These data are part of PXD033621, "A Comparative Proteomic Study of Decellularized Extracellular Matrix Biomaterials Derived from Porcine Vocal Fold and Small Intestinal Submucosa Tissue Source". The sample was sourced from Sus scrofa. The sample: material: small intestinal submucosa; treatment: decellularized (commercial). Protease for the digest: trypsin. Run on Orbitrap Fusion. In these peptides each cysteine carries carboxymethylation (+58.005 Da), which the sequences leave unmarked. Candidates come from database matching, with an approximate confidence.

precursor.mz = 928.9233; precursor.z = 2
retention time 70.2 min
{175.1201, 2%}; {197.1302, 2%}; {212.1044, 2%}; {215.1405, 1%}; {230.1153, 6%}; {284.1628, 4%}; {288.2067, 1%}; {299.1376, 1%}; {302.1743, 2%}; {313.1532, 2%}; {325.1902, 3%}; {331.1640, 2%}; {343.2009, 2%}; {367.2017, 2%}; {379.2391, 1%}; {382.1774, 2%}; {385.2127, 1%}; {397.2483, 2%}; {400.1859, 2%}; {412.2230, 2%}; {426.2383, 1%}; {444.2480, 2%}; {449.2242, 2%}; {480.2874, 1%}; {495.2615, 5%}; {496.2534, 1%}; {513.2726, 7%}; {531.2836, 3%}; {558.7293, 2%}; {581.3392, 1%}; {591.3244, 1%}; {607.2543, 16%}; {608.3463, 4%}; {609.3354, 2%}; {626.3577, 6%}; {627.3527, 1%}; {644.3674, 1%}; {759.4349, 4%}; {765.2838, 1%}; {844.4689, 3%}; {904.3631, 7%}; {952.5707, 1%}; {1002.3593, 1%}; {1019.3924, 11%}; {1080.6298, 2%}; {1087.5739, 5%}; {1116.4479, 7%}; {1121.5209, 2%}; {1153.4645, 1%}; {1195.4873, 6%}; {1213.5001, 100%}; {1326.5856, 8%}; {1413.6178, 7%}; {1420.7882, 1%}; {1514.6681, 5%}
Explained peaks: [(175.12, "y1"), (197.13, "b2-H2O"), (212.10, "int(TQ-H2O)"), (215.14, "b2"), (230.12, "int(TQ)"), (284.16, "int(TSL-H2O)"), (288.21, "y2"), (302.17, "int(TSL)"), (313.15, "int(TQT-H2O)"), (325.19, "b3-H2O"), (331.16, "int(TQT)"), (343.20, "b3"), (426.24, "b4-H2O"), (444.25, "b4"), (449.22, "y3"), (513.27, "b5-H2O"), (531.28, "b5"), (558.73, "y8 2+"), (607.25, "y9 2+"), (626.36, "b6-H2O"), (644.37, "b6"), (765.28, "int(PPDM[+31.9898]YE)"), (904.36, "y6"), (1002.36, "y7-NH3"), (1019.39, "y7"), (1116.45, "y8"), (1195.49, "y9-H2O"), (1213.50, "y9"), (1326.59, "y10"), (1413.62, "y11"), (1514.67, "y12")]
Best candidate: ITQTSLPPDM[+31.9898]YECLR (prob. 85%)
Matched intensity: 82% | Bonds covered: 11 of 14 | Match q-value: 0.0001 | Order taken from the database: I1-T2, M10-E12